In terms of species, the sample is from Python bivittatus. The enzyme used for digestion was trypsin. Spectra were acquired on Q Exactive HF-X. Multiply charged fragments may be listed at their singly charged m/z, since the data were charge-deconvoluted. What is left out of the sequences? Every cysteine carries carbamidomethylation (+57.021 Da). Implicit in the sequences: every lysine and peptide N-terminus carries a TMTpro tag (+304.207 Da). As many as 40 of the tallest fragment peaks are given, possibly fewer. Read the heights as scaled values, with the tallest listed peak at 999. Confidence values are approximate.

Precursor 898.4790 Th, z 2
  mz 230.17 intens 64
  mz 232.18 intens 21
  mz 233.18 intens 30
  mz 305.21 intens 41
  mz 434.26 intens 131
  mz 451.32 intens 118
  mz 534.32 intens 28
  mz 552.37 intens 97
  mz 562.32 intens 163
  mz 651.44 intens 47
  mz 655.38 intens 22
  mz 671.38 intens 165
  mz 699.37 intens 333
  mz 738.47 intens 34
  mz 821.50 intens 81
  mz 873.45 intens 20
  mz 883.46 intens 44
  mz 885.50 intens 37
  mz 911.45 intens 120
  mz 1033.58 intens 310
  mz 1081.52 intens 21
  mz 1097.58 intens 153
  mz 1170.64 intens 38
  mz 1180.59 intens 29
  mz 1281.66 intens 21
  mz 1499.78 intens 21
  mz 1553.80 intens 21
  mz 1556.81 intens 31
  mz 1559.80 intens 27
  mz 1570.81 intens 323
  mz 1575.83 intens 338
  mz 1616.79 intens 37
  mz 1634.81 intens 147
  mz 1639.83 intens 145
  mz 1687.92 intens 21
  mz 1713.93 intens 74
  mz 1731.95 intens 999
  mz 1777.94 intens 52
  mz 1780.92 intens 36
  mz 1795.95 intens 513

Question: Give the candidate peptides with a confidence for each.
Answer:
  EQHPDM(+15.99)SVTK [0.99]

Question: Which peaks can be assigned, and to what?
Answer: y1 (451.32), y2 (552.37), y3 (651.44), y4 (738.47), y5 (885.50), y7 (1097.58), b1 (434.26), b2 (562.32), b3 (699.37), b5 (911.45), y5-CH4SO (821.50), y7-CH4SO (1033.58), y8-CH4SO (1170.64), b7-CH4SO (1081.52), b8-CH4SO (1180.59), a2 (534.32), a3 (671.38), a5 (883.46), prec (1795.95), intact tag (305.21)

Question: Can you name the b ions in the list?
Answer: b1, b2, b3 and b5.

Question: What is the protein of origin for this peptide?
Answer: Band 4.1-like protein 3 isoform X1 (EPB41L3, A0A9F5MRV5), residues 1185 to 1194; number of other genes with the same peptide: 1.

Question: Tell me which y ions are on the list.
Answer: y1, y2, y3, y4, y5 and y7.

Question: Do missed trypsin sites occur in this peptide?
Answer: Missed cleavages: none.